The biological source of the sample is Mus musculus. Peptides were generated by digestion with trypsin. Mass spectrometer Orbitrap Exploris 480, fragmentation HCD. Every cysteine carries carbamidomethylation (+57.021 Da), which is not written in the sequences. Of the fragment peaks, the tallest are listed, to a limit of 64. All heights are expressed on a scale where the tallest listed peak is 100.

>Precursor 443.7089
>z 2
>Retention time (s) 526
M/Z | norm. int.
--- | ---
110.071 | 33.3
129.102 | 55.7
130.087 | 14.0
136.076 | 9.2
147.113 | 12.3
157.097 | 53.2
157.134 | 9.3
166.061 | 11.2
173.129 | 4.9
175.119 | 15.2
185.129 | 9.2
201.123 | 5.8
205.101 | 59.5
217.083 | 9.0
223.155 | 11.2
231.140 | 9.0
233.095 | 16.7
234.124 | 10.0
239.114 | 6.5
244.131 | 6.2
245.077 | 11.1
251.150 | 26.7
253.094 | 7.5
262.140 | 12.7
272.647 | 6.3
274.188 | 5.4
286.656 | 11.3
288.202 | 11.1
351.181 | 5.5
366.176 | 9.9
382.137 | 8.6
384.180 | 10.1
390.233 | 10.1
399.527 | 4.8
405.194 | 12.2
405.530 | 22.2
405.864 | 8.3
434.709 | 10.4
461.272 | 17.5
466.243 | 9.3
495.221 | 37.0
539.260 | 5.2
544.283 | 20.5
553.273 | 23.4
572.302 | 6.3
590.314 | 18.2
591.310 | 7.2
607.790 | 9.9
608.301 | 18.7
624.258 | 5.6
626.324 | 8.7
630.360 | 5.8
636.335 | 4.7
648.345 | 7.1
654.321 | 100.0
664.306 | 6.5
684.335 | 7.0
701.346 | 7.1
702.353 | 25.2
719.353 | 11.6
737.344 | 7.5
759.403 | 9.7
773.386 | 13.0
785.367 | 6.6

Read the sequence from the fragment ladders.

In neutral form, the 2+ precursor at m/z 443.7089 has a mass of 885.403 Da.

Reading from the C-terminal end, the y series starts at water plus a proton (19.018):
y1 175.119: +156.101 = R
y3 466.243: +291.124 = a gap consistent with Q + Y
y4 553.273: +87.030 = S
y5 654.321: +101.048 = T
y6 785.367: +131.046 = M
Between the last y ion and the whole peptide (MH+): 101.04 = T

These singly charged ions give only part of the sequence: TMTS(291.124 Da)R.

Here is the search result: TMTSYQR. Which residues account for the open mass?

291.124: YQ, 291.122 by calculation
Whole peptide: calculated 885.401 Da, measured 885.403.

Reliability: very strong
Fragment ions: [(136.076, "immonium Y"), (175.119, "y1"), (205.101, "a2"), (233.095, "b2"), (384.180, "y6-H2O^2+"), (434.709, "p-H2O^2+"), (466.243, "y3"), (553.273, "y4"), (654.321, "y5"), (785.367, "y6")]
Probably mixed in: LHDELEEAKDK, charge 3, m/z 442.89; its peaks: y1 147.113, b2 251.150, y2 262.140, b3 366.176, y3 390.233, y4 461.272, b4 495.221, y5 590.314, b5 608.301, y6 719.353, b6 737.344